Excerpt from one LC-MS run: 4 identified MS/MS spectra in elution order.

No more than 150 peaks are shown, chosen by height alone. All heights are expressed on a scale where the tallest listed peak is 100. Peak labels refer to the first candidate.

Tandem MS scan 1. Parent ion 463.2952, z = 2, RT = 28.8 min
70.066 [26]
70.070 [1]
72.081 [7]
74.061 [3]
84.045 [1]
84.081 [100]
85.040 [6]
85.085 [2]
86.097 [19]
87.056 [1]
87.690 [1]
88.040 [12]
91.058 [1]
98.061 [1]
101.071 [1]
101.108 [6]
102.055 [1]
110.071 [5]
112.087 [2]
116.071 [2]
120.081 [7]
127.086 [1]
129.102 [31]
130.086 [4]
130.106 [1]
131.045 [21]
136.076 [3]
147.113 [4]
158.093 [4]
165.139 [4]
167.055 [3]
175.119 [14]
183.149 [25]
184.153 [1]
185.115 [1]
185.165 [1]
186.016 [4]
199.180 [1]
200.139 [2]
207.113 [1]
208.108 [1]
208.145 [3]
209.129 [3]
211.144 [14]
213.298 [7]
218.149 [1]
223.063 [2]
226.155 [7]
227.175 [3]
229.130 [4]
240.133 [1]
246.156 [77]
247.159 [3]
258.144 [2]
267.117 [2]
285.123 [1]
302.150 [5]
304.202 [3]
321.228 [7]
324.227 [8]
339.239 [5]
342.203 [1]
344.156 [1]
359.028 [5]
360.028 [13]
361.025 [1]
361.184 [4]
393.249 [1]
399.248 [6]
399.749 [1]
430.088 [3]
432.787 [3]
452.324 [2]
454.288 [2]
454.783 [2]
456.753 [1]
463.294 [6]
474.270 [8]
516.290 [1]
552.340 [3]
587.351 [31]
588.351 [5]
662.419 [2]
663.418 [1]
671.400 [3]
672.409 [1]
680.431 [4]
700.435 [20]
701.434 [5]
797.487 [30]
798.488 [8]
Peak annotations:
y1 175.119
y2 246.156
y3 361.184
y4 474.270
y5 587.351
y6 700.435
y7 797.487
y7++ 399.248
b2 226.155
b3 339.239
b4 452.324
b6 680.431
y1-NH3 158.093
y2-NH3 229.130
y3-NH3 344.156
b2-H2O 208.145
b2-NH3 209.129
b3-H2O 321.228
b4-NH3++ 218.149
b6-H2O 662.419
a1 101.108
parent-H2O++ 454.288
parent-NH3++ 454.783
parent++ 463.294
internal-PI-CO 183.149
internal-IL-CO 199.180
internal-PI 211.144
internal-IL 227.175
internal-PIL 324.227
internal-LID 342.203
internal-PILID 552.340
immonium P 70.066
immonium K-NH3 84.081
immonium L/I 86.097
immonium D 88.040
immonium R-NH3 112.087
immonium K-NH3 iso1 85.085
internal-PI-CO iso1 184.153
y2 iso1 247.159
y7++ iso1 399.749
y5 iso1 588.351
b6-H2O iso1 663.418
y6 iso1 701.434
y7 iso1 798.488
Candidate peptides:
- KPILIDAR | 0.99
Elemental formula: C42H76N12O11; Precursor mass error: +0.2 ppm; Bonds covered: 7 of 7; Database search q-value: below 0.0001; Protein's organism: Dreissena polymorpha

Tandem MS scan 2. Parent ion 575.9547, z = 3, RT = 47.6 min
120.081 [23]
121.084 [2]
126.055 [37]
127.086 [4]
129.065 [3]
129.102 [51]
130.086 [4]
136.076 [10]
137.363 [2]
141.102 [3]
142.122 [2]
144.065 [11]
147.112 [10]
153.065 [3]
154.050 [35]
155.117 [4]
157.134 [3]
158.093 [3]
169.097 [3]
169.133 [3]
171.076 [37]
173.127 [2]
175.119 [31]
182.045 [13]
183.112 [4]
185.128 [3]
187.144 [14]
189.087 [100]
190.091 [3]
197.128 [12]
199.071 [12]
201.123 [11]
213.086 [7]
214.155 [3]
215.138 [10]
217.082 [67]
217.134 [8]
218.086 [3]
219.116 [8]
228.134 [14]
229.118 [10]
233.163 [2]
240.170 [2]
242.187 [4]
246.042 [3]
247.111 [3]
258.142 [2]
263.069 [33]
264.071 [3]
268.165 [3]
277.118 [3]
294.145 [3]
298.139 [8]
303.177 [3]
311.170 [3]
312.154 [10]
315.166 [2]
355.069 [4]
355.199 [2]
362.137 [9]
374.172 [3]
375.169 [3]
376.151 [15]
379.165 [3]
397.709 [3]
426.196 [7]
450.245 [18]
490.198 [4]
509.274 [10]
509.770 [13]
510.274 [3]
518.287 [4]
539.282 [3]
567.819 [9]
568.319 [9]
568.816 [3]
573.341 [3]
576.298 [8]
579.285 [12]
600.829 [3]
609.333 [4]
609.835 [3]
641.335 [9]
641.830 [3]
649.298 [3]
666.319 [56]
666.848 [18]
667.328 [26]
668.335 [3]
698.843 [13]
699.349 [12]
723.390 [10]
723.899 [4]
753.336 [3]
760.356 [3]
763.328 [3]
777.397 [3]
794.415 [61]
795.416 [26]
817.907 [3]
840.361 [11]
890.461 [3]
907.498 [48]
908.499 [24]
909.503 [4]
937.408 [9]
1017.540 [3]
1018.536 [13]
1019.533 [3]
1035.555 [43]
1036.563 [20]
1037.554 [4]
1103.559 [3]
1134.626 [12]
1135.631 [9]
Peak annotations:
y1 175.119
y2 303.177
y3 450.245
y4 579.285
y5 666.319
y6 794.415
y6++ 397.709
y7 907.498
y8 1035.555
y8++ 518.287
y9 1134.626
y9++ 567.819
y10++ 641.335
y11++ 698.843
b2 217.082
y1-NH3 158.093
y5-NH3 649.298
y8-H2O 1017.540
y8-NH3 1018.536
y8-H2O++ 509.274
y8-NH3++ 509.770
y10-CH4SO++ 609.333
y11-CH4SO++ 666.848
b2-H2O 199.071
b3-H2O 312.154
a2 189.087
internal-ID-CO 201.123
internal-M(+15.99)V-CO 219.116
internal-VQ 228.134
internal-ID 229.118
internal-IK 242.187
internal-M(+15.99)V 247.111
internal-DM(+15.99) 263.069
internal-EF 277.118
internal-DM(+15.99)V 362.137
internal-M(+15.99)VQ 375.169
internal-IDM(+15.99) 376.151
internal-DM(+15.99)VQ 490.198
immonium F 120.081
immonium F iso1 121.084
a2 iso1 190.091
b2 iso1 218.086
internal-DM(+15.99) iso1 264.071
y8-NH3++ iso1 510.274
y9++ iso1 568.319
y9++ iso2 568.816
y10-CH4SO++ iso1 609.835
y5 iso1 667.328
y5 iso2 668.335
y11++ iso1 699.349
y6 iso1 795.416
y7 iso1 908.499
y7 iso2 909.503
y8-NH3 iso1 1019.533
y8 iso1 1036.563
y9 iso1 1135.631
Candidate peptides:
- SEIDM(+15.99)VQIKSEFQR | 0.99
Elemental formula: C73H120N20O26S; Precursor mass error: +1.1 ppm; Bonds covered: 12 of 13; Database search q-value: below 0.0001; Protein's organism: Dreissena polymorpha

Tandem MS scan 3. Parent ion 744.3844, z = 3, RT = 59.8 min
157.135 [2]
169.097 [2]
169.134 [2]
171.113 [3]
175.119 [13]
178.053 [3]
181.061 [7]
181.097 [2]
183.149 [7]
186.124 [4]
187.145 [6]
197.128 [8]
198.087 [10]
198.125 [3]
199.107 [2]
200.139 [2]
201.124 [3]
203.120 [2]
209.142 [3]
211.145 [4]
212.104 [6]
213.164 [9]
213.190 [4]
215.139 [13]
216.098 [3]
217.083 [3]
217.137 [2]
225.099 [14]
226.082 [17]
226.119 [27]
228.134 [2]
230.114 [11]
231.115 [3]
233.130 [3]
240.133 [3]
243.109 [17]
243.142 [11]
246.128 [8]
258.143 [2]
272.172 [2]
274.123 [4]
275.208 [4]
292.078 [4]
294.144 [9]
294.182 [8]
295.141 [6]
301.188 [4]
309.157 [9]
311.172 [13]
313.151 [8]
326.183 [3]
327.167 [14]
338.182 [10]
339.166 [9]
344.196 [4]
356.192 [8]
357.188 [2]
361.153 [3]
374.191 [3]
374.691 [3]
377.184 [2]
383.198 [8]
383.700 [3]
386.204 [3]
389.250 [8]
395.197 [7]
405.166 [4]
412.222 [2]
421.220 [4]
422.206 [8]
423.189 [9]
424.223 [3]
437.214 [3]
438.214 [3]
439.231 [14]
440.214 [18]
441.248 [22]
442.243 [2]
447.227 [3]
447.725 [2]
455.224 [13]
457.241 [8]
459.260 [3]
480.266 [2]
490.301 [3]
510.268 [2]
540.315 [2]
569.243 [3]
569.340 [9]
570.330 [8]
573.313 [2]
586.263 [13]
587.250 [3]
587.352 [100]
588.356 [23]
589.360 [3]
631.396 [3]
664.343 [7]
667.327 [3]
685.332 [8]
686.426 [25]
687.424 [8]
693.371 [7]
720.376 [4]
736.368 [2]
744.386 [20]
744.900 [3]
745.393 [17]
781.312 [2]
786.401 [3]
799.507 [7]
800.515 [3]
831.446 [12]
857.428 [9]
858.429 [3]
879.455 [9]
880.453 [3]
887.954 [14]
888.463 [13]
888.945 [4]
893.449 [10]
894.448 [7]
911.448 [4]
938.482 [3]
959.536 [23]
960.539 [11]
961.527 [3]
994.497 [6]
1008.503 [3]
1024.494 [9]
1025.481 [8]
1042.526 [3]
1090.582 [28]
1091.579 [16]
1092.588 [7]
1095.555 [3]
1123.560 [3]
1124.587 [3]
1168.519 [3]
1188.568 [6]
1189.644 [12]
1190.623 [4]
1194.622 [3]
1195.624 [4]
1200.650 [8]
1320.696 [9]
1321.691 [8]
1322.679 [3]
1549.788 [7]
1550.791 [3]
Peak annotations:
y2 275.208
y3 389.250
y4 490.301
y5 587.352
y5++ 294.182
y6 686.426
y7 799.507
y8 959.536
y8++ 480.266
y9 1090.582
y10 1189.644
y11 1320.696
y13 1549.788
y15++ 887.954
y16++ 938.482
b2 243.109
b3 356.192
b4 457.241
b8 911.448
y5-H2O 569.340
y5-NH3 570.330
y15-NH3++ 879.455
b2-H2O 225.099
b2-NH3 226.082
b3-H2O 338.182
b3-NH3 339.166
b4-H2O 439.231
b4-NH3 440.214
b6-H2O 664.343
b8-H2O 893.449
b9-H2O 1024.494
b9-NH3 1025.481
b10-H2O 1123.560
parent+++ 744.386
internal-VP-CO 169.134
internal-TP-CO 171.113
internal-TP-H2O 181.097
internal-LT-CO 187.145
internal-VP 197.128
internal-TN-H2O 198.087
internal-PQ-CO 198.125
internal-TP 199.107
internal-NL-CO 200.139
internal-MV-CO 203.120
internal-QT-H2O 212.104
internal-LT 215.139
internal-TN 216.098
internal-PQ 226.119
internal-NL 228.134
internal-QT 230.114
internal-MV 231.115
internal-C(+57.02)I-CO 246.128
internal-C(+57.02)I 274.123
internal-MC(+57.02) 292.078
internal-PTN-H2O 295.141
internal-TPQ-H2O 309.157
internal-PTN 313.151
internal-TNK-H2O 326.183
internal-TPQ 327.167
internal-TNK 344.196
internal-TQM 361.153
internal-MC(+57.02)I 405.166
internal-VPTN 412.222
internal-PTNK 441.248
internal-PQTQ 455.224
internal-PQTQM 586.263
internal-PQTQMV 685.332
y5 iso1 588.356
y5 iso2 589.360
y6 iso1 687.424
y7 iso1 800.515
y15++ iso1 888.463
b8-H2O iso1 894.448
y8 iso1 960.539
y9 iso1 1091.579
y9 iso2 1092.588
y11 iso1 1321.691
y13 iso1 1550.791
Candidate peptides:
- QNLTPQTQMVMC(+57.02)IVPTNKK | 0.99
Elemental formula: C94H163N27O29S3; Precursor mass error: +1.9 ppm; Bonds covered: 14 of 18; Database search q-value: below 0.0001; Protein's organism: Dreissena polymorpha

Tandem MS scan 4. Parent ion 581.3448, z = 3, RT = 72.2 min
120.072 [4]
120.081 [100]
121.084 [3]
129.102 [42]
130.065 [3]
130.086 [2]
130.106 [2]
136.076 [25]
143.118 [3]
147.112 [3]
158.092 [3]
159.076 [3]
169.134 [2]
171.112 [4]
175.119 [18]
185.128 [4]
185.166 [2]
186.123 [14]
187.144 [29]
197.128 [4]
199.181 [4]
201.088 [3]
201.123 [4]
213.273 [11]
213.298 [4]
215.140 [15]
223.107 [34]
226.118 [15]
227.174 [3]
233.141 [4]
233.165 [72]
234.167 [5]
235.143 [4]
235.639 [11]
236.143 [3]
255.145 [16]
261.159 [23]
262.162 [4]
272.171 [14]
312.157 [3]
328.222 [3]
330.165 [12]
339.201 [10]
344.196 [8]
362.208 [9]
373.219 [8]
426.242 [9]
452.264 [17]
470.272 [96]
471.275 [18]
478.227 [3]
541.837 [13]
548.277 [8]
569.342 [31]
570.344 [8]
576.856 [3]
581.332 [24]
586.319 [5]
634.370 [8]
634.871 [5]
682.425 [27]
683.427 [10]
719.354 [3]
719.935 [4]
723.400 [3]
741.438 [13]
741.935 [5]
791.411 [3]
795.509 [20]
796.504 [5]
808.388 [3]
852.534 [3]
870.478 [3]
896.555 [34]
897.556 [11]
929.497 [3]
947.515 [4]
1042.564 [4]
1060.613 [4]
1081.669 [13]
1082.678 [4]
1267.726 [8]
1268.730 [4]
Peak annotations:
y1 175.119
y2 272.171
y3 373.219
y4 470.272
y4++ 235.639
y5 569.342
y6 682.425
y7 795.509
y8 896.555
y10 1081.669
y11++ 576.856
y12 1267.726
y12++ 634.370
y14++ 741.438
b2 261.159
b3 362.208
b9 947.515
b10 1060.613
y1-NH3 158.092
y2-NH3 255.145
y4-H2O 452.264
b3-H2O 344.196
b9-H2O 929.497
a2 233.165
internal-VP-CO 169.134
internal-GK 186.123
internal-LT-CO 187.144
internal-VP 197.128
internal-LL-CO 199.181
internal-LT 215.140
internal-LL 227.174
internal-TLD-H2O 312.157
internal-LTL 328.222
internal-TLD 330.165
immonium F 120.081
immonium F iso1 121.084
a2 iso1 234.167
y4++ iso1 236.143
b2 iso1 262.162
y4 iso1 471.275
y5 iso1 570.344
y12++ iso1 634.871
y6 iso1 683.427
y14++ iso1 741.935
y8 iso1 897.556
y10 iso1 1082.678
y12 iso1 1268.730
Candidate peptides:
- FLTLDAGKTLLVPTPR | 0.99
Elemental formula: C81H136N20O22; Precursor mass error: -0.7 ppm; Bonds covered: 13 of 15; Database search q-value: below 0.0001; Protein's organism: Dreissena polymorpha

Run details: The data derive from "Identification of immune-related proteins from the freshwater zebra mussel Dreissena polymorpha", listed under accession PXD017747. The sample material stems from Dreissena polymorpha. Digestion protease: trypsin. Data were collected on Q Exactive HF.